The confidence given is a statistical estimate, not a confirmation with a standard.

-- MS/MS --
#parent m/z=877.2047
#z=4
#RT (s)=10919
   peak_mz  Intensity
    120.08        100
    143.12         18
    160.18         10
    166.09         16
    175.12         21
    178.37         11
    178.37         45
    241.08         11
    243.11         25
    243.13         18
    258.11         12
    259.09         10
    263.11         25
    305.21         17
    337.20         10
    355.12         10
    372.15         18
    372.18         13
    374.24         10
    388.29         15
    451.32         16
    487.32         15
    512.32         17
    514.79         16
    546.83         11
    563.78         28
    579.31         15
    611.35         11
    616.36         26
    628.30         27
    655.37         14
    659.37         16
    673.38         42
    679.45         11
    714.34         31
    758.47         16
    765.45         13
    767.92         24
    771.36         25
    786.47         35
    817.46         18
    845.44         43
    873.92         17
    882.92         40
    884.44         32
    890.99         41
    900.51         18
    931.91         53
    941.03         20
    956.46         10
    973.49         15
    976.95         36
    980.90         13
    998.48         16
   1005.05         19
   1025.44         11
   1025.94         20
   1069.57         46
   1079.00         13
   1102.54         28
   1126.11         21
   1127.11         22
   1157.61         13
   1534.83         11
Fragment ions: [(120.08, "immonium F"), (175.12, "y1"), (241.08, "internal-EE-H2O"), (243.11, "internal-NQ"), (243.13, "internal-LE"), (258.11, "internal-QE"), (259.09, "internal-EE"), (305.21, "whole tag"), (372.15, "internal-NQE"), (372.18, "internal-ELE"), (487.32, "b2-H3PO4"), (512.32, "y4-H2O"), (616.36, "b3-H3PO4"), (659.37, "y5"), (673.38, "b4-H3PO4"), (679.45, "internal-FVK[TMTpro]"), (714.34, "b3"), (767.92, "y10++"), (771.36, "b4"), (786.47, "b5-H3PO4"), (817.46, "y11++"), (845.44, "y7"), (884.44, "b5"), (890.99, "y12++"), (900.51, "b6-H3PO4"), (956.46, "y8-NH3"), (973.49, "y8"), (998.48, "b6"), (1005.05, "y14++"), (1069.57, "y15++"), (1102.54, "y9"), (1126.11, "y16++"), (1157.61, "b8-H3PO4"), (1534.83, "y10")]
Candidate peptides:
#1 [TMTpro]-S[Phospho]LEGLNQELEEVFVK[TMTpro]EQGEEELLR	confident
Formula: C138[13C]14H248N33[15N]4O54P
Calculated mass: 3504.7886 Da
Backbone bonds with an ion: 15 of 23
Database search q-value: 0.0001
Taxon: Mus musculus
Neutral mass: 3504.790 Da
Order taken from the database: S1-E3, Q7-E8, E11-V12, G18-E19, E20-L23

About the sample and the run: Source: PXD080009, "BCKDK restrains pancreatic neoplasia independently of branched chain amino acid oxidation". Sampled organism(s): Mus musculus. Sample conditions: material: pancreas tissue; extract: phosphopeptide enrichment (Fe-NTA). Protein cleavage by trypsin. The fragmentation method was HCD, and the measurements were made on Orbitrap Fusion Lumos.